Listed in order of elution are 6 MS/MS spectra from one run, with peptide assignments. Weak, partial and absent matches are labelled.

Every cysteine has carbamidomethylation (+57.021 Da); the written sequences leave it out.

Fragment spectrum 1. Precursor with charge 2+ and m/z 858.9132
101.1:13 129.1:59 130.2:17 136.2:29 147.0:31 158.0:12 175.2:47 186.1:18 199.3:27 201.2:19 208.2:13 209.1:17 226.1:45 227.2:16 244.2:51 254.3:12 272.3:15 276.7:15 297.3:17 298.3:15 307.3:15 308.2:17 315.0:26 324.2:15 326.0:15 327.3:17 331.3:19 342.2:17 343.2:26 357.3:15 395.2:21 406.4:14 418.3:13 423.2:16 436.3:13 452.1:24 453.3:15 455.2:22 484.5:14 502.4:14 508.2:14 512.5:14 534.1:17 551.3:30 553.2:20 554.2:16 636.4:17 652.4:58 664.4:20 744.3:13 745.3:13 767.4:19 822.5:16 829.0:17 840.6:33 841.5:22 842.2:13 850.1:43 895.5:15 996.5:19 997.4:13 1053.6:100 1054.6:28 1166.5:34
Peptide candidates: {"KN(deam)SGYIGTQDVTYNR": 0.98}
Elemental formula: C73H113N21O27 | Monoisotopic mass: 1715.8115 Da
Ion assignments: 101.1 is a1+, 136.2 is imm Y, 158.0 is y1-NH3+, 175.2 is y1+, 226.1 is b2-H2O+, 244.2 is b2+, 331.3 is b3+, 452.1 is y3+, 551.3 is b5+, 553.2 is y4+, 636.4 is a6+, 652.4 is y5+, 664.4 is b6+, 767.4 is y6+, 822.5 is b8+, 850.1 is precursor-H2O++, 895.5 is y7+, 996.5 is y8+, 997.4 is y8+ isotope, 1053.6 is y9+, 1054.6 is y9+ isotope, 1166.5 is y10+

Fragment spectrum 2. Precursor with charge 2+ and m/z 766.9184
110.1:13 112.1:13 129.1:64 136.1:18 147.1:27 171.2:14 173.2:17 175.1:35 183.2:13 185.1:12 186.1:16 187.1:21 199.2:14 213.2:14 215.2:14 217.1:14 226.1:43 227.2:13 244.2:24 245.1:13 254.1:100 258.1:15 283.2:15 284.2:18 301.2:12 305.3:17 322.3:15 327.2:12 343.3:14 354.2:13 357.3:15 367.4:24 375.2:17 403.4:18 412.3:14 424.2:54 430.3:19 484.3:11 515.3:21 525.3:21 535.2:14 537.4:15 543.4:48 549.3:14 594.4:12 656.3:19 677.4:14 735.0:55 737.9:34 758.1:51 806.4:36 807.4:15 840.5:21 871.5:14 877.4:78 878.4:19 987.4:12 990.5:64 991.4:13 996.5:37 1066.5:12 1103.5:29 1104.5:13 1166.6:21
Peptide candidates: {"(+26)-INLGIGVYKDETGK": 0.90}
Monoisotopic mass: 1531.8246 Da
Ion assignments: 112.1 is a1+, 129.1 is y1-H2O+, 136.1 is imm Y, 147.1 is y1+, 186.1 is y2-H2O+, 187.1 is y2-NH3+, 226.1 is a2+, 254.1 is b2+, 305.3 is y3+, 367.4 is b3+, 424.2 is b4+, 537.4 is b5+, 549.3 is y5+, 594.4 is b6+, 677.4 is y6+, 758.1 is precursor-H2O++, 840.5 is y7+, 996.5 is y9+, 1166.6 is y11+

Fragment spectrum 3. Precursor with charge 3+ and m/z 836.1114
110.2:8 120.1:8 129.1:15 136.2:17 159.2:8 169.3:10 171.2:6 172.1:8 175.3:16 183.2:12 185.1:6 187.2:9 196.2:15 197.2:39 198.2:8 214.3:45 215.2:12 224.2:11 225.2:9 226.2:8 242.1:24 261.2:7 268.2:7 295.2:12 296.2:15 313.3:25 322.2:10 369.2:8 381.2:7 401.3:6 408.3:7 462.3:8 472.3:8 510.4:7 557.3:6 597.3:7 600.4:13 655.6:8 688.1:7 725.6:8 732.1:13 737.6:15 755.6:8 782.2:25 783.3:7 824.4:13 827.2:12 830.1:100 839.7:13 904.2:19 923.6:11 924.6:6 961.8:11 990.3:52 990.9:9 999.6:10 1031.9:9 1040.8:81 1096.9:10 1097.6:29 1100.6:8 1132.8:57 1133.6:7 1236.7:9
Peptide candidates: {"QLALTGDEDRLQLEWHQALLR at M+1": 0.99}
Elemental formula: C110H177N33O34 | Monoisotopic mass: 2504.3136 Da
Ion assignments: 110.2 is imm H, 159.2 is imm W, 175.3 is y1+, 214.3 is a2+, 224.2 is b2-H2O+, 242.1 is b2+, 295.2 is b3-H2O+, 296.2 is b3-NH3+, 313.3 is b3+, 369.2 is y6++, 401.3 is y3+, 408.3 is b4-H2O+, 462.3 is y7++, 472.3 is y4+, 510.4 is b5-NH3+, 600.4 is y5+, 732.1 is y18+++, 737.6 is y6+, 755.6 is y19+++, 782.2 is y12++, 830.1 is precursor-H2O+++, 839.7 is y13++, 904.2 is y14++, 923.6 is y7+, 924.6 is y7+ isotope, 961.8 is y15++, 990.3 is y16++, 1040.8 is y17++, 1100.6 is b19-H2O++, 1132.8 is y19++

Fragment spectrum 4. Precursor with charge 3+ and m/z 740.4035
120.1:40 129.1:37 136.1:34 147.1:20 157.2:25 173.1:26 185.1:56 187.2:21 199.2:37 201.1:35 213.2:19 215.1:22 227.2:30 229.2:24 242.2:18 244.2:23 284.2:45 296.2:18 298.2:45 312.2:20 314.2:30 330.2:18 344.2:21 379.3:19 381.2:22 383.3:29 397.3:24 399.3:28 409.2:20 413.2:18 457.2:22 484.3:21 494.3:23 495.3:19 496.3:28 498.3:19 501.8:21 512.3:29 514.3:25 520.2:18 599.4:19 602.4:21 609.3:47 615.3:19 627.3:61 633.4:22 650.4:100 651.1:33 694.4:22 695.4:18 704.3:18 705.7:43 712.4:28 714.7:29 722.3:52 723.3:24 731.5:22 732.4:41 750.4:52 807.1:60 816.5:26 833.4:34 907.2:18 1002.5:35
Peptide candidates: {"IILGAEVAKVLDCDIFTVDK": 0.80}
Ion assignments: 120.1 is imm F, 129.1 is y1-H2O+, 147.1 is y1+, 199.2 is a2+, 227.2 is b2+, 244.2 is y2-H2O+, 312.2 is a3+, 344.2 is y3-NH3+, 379.3 is b4-H2O+, 397.3 is b4+, 498.3 is b10++, 609.3 is y5+, 704.3 is y6-H2O+, 722.3 is y6+, 723.3 is y6+ isotope

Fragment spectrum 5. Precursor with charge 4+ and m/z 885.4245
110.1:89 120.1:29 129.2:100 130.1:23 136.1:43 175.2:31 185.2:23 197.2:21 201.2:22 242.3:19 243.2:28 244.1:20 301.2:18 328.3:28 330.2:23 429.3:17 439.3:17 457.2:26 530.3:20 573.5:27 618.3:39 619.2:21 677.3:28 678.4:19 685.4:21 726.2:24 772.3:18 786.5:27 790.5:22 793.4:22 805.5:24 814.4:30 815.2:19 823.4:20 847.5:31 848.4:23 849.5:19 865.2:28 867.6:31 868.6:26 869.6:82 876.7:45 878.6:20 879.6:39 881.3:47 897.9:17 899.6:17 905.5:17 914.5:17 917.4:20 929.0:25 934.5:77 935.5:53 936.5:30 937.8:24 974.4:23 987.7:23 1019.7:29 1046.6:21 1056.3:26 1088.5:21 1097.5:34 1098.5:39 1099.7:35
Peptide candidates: {"KLCTDATINQAFHYYM(ox)VTEHYSGLFLNQR at M+2": 0.95}
Elemental formula: C158H234N42O47S2 | Monoisotopic mass: 3535.6653 Da
Ion assignments: 110.1 is imm H, 120.1 is imm F, 136.1 is imm Y, 175.2 is y1+, 242.3 is b2+, 530.3 is y4+, 573.5 is b10++, 618.3 is b5+, 677.3 is y5+, 772.3 is b7-H2O+, 790.5 is y6+, 814.4 is b20+++, 823.4 is b14-H2O++, 847.5 is y7+, 934.5 is y8+, 935.5 is y8+ isotope, 987.7 is b16++, 1097.5 is y9+

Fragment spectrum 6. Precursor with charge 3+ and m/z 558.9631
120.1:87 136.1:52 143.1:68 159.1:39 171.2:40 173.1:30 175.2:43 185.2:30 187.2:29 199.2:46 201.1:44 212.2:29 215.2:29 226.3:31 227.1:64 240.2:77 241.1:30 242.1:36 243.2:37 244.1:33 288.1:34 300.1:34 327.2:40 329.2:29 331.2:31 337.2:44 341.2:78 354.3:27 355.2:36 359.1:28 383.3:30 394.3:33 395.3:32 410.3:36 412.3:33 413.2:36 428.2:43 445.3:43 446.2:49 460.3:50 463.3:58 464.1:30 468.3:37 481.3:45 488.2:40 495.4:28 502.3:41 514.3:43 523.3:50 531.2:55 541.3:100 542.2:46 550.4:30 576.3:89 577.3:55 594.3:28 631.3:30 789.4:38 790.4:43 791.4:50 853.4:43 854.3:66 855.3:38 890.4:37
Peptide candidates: none found

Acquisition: Organism of origin: Salmonella phage SPN3US. Cells pelleted, boiled in SDS buffer, separated on 12% SDS-PAGE, each lane cut into six slices, reduced (TCEP), alkylated (iodoacetamide), trypsin digested in gel; HPLC-ESI-MS/MS on Orbitrap Fusion Lumos. Recorded for this sample: material: cells; medium: M9CA medium with glucose. The protein sample was treated with trypsin for digestion. Instrument = Orbitrap Fusion Lumos. Expect fragment mass errors of up to 0.5 m/z.